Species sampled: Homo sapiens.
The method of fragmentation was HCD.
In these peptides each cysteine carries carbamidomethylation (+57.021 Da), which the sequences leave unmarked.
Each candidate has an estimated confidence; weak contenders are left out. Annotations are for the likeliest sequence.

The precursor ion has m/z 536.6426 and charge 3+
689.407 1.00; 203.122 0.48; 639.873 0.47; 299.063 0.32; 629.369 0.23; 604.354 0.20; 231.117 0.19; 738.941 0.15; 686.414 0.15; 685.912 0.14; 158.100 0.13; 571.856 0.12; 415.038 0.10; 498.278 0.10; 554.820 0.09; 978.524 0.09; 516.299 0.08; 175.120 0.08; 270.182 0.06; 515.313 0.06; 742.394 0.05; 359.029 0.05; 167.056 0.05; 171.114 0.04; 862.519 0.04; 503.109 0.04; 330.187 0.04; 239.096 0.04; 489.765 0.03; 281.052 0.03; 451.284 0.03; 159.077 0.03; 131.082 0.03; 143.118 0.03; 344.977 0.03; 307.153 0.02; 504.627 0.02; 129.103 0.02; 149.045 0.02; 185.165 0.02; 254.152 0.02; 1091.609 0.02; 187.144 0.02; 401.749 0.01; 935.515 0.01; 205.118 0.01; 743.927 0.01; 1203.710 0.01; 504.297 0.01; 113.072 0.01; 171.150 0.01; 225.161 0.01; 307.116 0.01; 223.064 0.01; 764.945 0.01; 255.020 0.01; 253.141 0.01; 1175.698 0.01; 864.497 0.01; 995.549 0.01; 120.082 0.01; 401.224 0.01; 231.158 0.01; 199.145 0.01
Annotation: 143.118 -> internal VA-CO, 171.114 -> internal VA, 171.150 -> internal VV-CO, 175.120 -> y1, 199.145 -> internal VV, 203.122 -> a2, 231.117 -> b2, 270.182 -> internal VVA, 330.187 -> b3, 401.224 -> b4, 489.765 -> y8-NH3²⁺, 498.278 -> y8²⁺, 516.299 -> y4, 554.820 -> y9²⁺, 604.354 -> y10²⁺, 639.873 -> y11²⁺, 689.407 -> y12²⁺, 738.941 -> y13²⁺, 742.394 -> y6, 978.524 -> y8-NH3, 995.549 -> y8, 1091.609 -> y9-NH3
ID: MVVAVIPRPEPMLR (firm)
Formula: C72H126N20O17S2
Intensity explained: 62%
Bond coverage: 9 of 13
Neutral mass: 1606.906 Da
Order not fixed by the main ion series: P7-R8, P9-E10, P11-L13